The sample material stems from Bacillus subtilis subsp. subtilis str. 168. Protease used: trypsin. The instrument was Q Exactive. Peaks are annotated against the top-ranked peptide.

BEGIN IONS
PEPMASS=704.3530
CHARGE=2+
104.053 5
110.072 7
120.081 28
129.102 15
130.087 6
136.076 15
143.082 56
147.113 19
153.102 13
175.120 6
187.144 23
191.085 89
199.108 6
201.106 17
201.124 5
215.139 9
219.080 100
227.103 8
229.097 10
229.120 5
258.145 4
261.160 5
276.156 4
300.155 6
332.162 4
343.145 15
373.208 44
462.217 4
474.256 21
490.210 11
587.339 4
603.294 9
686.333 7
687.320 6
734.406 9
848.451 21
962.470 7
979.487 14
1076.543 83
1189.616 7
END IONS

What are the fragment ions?
147.113 -> y1 +K | 276.156 -> y2 +E | 373.208 -> y3 +P | 474.256 -> y4 +T | 587.339 -> y5 +L | 734.406 -> y6 +F | 848.451 -> y7 +N | 979.487 -> y8 +M | 1076.543 -> y9 +P | 1189.616 -> y10 +L | 219.080 -> b2 +SM | 332.162 -> b3 +L | 129.102 -> y1-H2O | 130.087 -> y1-NH3 | 258.145 -> y2-H2O | 962.470 -> y8-NH3 | 191.085 -> a2 | 187.144 -> internal-LT-CO | 199.108 -> internal-TP | 215.139 -> internal-LT | 227.103 -> internal-PE | 261.160 -> internal-FL | 343.145 -> internal-PMN | 490.210 -> internal-PMNF | 603.294 -> internal-PMNFL | 104.053 -> immonium M | 120.081 -> immonium F

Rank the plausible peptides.
#1 SMLPMNFLTPEK 0.99

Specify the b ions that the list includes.
b2 and b3.

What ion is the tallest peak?
Peak at m/z 219.080, assigned b2: the first 2 residues (SM), charge 1+.